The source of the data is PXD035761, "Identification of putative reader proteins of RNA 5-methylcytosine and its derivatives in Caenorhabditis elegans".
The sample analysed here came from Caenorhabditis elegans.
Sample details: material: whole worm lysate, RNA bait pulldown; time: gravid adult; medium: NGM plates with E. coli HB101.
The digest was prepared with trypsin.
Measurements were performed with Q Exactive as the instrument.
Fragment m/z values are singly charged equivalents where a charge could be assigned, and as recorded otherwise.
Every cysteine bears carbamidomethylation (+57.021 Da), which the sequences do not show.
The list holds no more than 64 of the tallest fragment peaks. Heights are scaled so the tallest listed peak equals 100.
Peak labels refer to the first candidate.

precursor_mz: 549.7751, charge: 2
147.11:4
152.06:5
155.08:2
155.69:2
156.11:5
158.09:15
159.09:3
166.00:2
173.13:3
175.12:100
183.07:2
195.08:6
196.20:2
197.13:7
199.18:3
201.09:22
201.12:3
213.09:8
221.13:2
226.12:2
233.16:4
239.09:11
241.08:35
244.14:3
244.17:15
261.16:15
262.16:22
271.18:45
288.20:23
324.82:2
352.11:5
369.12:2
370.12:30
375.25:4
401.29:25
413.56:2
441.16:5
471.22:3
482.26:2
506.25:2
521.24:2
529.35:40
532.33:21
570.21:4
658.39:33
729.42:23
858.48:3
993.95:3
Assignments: y1 +R = 175.12 | y2 +I = 288.20 | y3 +L = 401.29 | y4 +Q = 529.35 | y5 +E = 658.39 | y6 +A = 729.42 | b2 +[Gln->pyro-Glu]-QE = 241.08 | b3 +E = 370.12 | b4 +A = 441.16 | b5 +E = 570.21 | y1-NH3 = 158.09 | y2-NH3 = 271.18 | b3-H2O = 352.11 | a2 = 213.09 | internal-EA-H2O = 183.07 | internal-EA = 201.09
Rank 1: [Gln->pyro-Glu]-QEEAEQLIR, probability 0.99
Formula: C46H75N13O18 | Matched intensity: 71% | Backbone bonds with an ion: 7 of 8 | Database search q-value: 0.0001 | Protein: TOG domain-containing protein (gcn-1, B3CJ34) | Neutral mass: 1097.536 Da | Residues the ladder does not order: Q1-E2